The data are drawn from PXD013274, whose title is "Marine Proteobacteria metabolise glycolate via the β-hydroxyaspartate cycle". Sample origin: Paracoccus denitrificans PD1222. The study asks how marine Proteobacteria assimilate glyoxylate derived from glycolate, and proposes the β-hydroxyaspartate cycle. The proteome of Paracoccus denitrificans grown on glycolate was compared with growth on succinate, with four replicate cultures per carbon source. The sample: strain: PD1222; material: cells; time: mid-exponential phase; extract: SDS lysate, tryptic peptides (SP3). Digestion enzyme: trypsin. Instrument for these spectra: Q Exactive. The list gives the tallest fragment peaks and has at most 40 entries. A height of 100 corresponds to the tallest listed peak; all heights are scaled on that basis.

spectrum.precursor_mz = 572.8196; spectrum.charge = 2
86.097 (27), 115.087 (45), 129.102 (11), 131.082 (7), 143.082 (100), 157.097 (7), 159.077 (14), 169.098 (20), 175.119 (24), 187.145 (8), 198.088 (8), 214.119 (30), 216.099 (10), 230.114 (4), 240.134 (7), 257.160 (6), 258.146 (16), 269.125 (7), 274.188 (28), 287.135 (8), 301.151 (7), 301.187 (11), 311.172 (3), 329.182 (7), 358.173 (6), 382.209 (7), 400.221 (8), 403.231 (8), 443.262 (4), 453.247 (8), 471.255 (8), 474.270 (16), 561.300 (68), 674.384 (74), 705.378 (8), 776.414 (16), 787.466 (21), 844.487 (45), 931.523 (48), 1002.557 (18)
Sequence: AAASGLLSAEVR
Confidence in the match: confident
Mods: none
Molecular formula: C48H85N15O17
Monoisotopic mass: 1143.6248 Da
Error: -0.1 ppm
Matched intensity: 86%
Cleavages seen: 10 of 11
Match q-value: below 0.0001
From protein: Translation initiation factor IF-2 (infB, A1B587)
Order not fixed by the main ion series: none
Explained peaks: y1 = 175.119 | y2 = 274.188 | y3 = 403.231 | y4 = 474.270 | y5 = 561.300 | y6 = 674.384 | y7 = 787.466 | y8 = 844.487 | y9 = 931.523 | y10 = 1002.557 | b2 = 143.082 | b3 = 214.119 | b4 = 301.151 | b5 = 358.173 | b6 = 471.255 | y2-NH3 = 257.160 | y6-NH3^2 = 329.182 | b6-H2O = 453.247 | a2 = 115.087 | a6 = 443.262 | int. AS-CO = 131.082 | int. AS = 159.077 | int. ASG-H2O = 198.088 | int. ASG = 216.099 | int. AAS = 230.114 | int. SGL-H2O = 240.134 | int. SGL = 258.146 | int. AASG = 287.135 | immonium L/I = 86.097